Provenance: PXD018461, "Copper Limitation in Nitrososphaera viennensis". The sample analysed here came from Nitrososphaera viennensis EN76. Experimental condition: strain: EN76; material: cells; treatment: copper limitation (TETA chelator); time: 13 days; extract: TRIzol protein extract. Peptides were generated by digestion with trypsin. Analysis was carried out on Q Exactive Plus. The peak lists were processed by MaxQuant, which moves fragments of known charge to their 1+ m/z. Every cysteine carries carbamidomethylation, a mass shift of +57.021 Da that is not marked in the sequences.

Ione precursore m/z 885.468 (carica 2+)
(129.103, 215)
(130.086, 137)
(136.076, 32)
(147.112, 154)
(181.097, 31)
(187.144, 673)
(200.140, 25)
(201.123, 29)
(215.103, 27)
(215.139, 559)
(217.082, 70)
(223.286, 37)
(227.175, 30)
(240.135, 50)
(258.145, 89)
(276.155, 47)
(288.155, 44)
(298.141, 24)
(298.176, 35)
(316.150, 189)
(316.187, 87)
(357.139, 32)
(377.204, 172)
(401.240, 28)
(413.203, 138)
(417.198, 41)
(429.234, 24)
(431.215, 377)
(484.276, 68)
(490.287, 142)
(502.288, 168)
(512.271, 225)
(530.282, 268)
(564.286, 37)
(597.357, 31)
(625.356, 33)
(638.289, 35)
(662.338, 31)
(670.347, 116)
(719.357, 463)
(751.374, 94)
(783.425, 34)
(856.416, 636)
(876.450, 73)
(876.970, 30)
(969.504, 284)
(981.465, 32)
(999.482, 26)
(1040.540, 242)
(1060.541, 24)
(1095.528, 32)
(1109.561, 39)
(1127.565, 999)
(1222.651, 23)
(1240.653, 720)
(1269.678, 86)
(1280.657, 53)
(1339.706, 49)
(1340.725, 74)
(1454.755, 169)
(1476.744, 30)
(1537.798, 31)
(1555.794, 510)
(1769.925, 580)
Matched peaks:
mz,ion
129.103,y1-H2O
130.086,y1-NH3
147.112,y1
187.144,a2
201.123,internal-IS
215.103,internal-DV
215.139,b2
217.082,internal-TD
258.145,y2-H2O
276.155,y2
298.141,internal-TDV-H2O
298.176,b3-H2O
316.150,internal-TDV
316.187,b3
377.204,y3
413.203,b4-H2O
429.234,internal-LTDV
431.215,b4
490.287,y4
502.288,a5
512.271,b5-H2O
530.282,b5
564.286,y11²⁺
625.356,b6-H2O
662.338,y6
719.357,y7
783.425,b8-H2O
856.416,y8
969.504,y9
1040.540,y10
1109.561,y11-H2O
1127.565,y11
1222.651,y12-H2O
1240.653,y12
1280.657,b13
1339.706,y13
1454.755,y14
1537.798,y15-H2O
1555.794,y15
1769.925,p
Top hit: TLTDVISALHGGDITEK (prob. 0.99)
Modifications: none
Chemical formula: C76H128N20O28
Monoisotopic mass: 1768.9207 Da
Matched intensity: 89%
Bonds covered: 14 of 16
Observed mass: 1768.921 Da
Order not fixed by the main ion series: T1-L2, G12-D13